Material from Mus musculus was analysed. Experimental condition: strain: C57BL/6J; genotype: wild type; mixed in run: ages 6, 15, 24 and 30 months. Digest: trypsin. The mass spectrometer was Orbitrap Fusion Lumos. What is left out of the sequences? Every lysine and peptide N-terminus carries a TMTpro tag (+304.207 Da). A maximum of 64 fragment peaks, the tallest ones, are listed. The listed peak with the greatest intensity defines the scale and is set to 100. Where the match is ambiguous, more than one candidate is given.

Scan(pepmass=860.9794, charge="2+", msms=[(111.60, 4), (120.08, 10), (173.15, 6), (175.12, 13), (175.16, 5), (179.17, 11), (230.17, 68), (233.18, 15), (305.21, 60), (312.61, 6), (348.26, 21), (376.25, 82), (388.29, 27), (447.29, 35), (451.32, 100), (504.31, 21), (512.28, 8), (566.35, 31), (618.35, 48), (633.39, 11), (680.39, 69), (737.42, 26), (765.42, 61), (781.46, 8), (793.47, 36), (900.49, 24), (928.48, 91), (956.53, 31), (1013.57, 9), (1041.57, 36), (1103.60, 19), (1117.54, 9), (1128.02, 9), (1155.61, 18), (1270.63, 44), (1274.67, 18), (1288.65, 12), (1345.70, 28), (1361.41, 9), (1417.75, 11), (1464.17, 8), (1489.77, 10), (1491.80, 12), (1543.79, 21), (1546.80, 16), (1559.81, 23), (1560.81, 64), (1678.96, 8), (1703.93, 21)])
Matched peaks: 451.32 -> y1, 566.35 -> y2, 680.39 -> y3, 793.47 -> y4, 956.53 -> y5, 1103.60 -> y6, 1274.67 -> y8, 1345.70 -> y9, 376.25 -> b1, 447.29 -> b2, 504.31 -> b3, 618.35 -> b4, 765.42 -> b5, 928.48 -> b6, 1041.57 -> b7, 1155.61 -> b8, 1270.63 -> b9, 348.26 -> a1, 737.42 -> a5, 900.49 -> a6, 1013.57 -> a7, 120.08 -> imm F, 305.21 -> cleaved tag
Match: AAGNFYINDK
Reliability: high, 99%
Mods: only the fixed ones
Calculated monoisotopic mass: 1719.9441 Da
Precursor mass error: +0.1 ppm
Explained intensity: 69%
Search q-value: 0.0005
Protein match: Delta-1-pyrroline-5-carboxylate dehydrogenase, mitochondrial (Aldh4a1, Q8CHT0)
Position in protein: 499-508
Protein's organism: Mus musculus
Order not fixed by the main ion series: none